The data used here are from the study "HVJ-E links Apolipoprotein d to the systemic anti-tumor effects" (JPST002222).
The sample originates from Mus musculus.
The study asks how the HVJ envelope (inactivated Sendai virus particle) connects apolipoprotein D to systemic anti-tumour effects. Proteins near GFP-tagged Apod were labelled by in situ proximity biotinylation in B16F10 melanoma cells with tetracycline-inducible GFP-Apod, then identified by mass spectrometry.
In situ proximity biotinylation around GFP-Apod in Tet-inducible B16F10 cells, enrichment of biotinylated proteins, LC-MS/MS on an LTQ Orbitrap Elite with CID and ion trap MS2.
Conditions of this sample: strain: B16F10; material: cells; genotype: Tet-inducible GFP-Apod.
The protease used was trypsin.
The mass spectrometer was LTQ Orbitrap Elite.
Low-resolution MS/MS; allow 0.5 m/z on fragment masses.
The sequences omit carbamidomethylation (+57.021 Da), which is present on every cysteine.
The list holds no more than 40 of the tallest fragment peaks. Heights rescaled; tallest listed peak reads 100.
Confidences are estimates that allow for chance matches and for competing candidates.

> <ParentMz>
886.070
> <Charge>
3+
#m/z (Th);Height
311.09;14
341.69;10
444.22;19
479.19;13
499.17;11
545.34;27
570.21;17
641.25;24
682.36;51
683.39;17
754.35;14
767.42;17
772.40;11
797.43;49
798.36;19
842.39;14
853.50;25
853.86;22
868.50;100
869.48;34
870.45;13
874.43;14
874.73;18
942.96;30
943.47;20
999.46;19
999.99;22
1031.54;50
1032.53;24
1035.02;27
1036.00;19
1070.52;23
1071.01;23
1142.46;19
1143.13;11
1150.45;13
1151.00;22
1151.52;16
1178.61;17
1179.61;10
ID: EGGLCAALKEECCFYADHTGLVR [50%]; or EGGLCAALKEECCFYADHTGIVR [50%]
Leucine and isoleucine cannot be told apart here.
Precursor neutral mass: 2655.188 Da
Fragment matches for the leading candidate:
y8: 868.50
y6: 682.36
y9: 1031.54
y7: 797.43
y8 iso1: 869.48
y15^2+: 942.96
y5: 545.34
y17^2+: 1035.02
y9 iso1: 1032.53
b7-H2O: 641.25
y18^2+: 1070.52
y19^2+: 1151.00
y16^2+: 999.46
y4: 444.22
y7 iso1: 798.36
y6 iso1: 683.39
b6-H2O: 570.21
y19^3+: 767.42
y10: 1178.61
b8-H2O: 754.35
b8: 772.40
b5-H2O: 499.17
y6^2+: 341.69
y10 iso1: 1179.61